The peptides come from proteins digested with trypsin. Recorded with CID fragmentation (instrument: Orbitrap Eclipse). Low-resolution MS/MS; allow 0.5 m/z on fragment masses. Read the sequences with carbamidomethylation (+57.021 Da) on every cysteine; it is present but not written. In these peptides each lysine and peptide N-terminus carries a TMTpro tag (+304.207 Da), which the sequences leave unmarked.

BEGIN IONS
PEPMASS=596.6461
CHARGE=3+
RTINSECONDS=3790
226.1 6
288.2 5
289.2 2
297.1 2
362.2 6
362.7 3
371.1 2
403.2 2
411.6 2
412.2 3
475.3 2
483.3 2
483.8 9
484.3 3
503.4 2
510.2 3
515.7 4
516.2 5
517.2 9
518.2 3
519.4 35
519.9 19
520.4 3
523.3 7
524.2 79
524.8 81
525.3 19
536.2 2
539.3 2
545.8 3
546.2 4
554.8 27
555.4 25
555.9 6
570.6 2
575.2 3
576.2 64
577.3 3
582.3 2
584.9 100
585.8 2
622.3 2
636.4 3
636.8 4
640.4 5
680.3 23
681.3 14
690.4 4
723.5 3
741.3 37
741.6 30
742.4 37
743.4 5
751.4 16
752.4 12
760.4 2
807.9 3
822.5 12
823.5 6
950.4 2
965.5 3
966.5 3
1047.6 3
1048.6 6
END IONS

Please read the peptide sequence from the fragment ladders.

From precursor m/z 596.6461 and charge 3+, the neutral mass comes to 1786.916 Da.

y series, C-terminal end first, starting from the mass of water plus a proton (19.018):
y2 288.2: +269.2 = a gap (could be L/I + R, in either order)
y3 403.2: +115.0 = D
y4 517.2: +114.0 = N
y5 680.3: +163.1 = Y
y6 751.4: +71.1 = A
y7 822.5: +71.1 = A
y8 950.4: +127.9 = Q
y9 1047.6: +97.2 = P
Intact peptide (MH+) less the final y ion: 740.3 = an unread stretch

b series (read from the N-terminus; start 1.007, a proton):
b2 539.3: +538.3 = a gap (could be A + Y, or F + S, or H + P, or M(+15.99) + S, after taking off the terminal +304.21, in either order)
b3 640.4: +101.1 = T
b4 741.3: +100.9 = T

These singly charged ions give only part of the sequence: [538.3 Da]TTPQAAYND[269.2 Da].

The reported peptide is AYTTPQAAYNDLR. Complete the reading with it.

538.3 Da is [+304.2071]-AY, whose residues add up to 538.308.
269.2 Da is LR, whose residues add up to 269.185.
Its calculated mass is 1786.917 Da, and the precursor gives 1786.916.

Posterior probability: 0.99
Ions assigned:
  288.2 y2 +LR
  403.2 y3 +D
  517.2 y4 +N
  680.3 y5 +Y
  751.4 y6 +A
  822.5 y7 +A
  950.4 y8 +Q
  1047.6 y9 +P
  524.8 y9^2+
  539.3 b2 +AY
  640.4 b3 +T
  741.3 b4 +T
  483.8 b6^2+ +PQ
  519.4 b7^2+ +A
  554.8 b8^2+ +A
  636.4 b9^2+ +Y
  723.5 b4-18
  510.2 b7-18^2+
  545.8 b8-18^2+
  518.2 y4 iso1
  823.5 y7 iso1